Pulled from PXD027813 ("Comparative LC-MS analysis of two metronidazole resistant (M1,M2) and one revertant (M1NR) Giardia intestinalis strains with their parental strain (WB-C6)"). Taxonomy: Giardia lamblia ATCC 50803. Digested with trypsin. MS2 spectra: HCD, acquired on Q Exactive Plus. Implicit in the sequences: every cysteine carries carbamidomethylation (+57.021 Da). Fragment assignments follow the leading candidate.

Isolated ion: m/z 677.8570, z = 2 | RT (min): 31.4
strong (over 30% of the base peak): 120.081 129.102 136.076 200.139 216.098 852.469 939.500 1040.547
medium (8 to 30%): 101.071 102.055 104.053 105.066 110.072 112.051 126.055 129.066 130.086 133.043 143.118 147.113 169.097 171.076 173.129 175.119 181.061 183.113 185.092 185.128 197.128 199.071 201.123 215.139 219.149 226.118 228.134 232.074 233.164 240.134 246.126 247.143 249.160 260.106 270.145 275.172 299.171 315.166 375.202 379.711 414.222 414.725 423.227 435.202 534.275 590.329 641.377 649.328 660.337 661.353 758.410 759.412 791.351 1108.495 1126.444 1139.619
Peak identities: imm Q = 101.071 | y1 = 175.119 | b2-NH3 = 199.071 | b2 = 216.098 | b3 = 315.166 | y5 = 641.377 | y7 = 852.469 | y8 = 939.500 | y9 = 1040.547 | y10 = 1139.619
Putative peptide: SQVTSPNPQLQR (prob. 99%)
Modified residues: none
Mass error: -0.5 ppm
Cleavages seen: 6 of 11
Taxon: Giardia intestinalis
Residues whose order the peaks leave open: S1-Q2, P6-N7, P8-Q11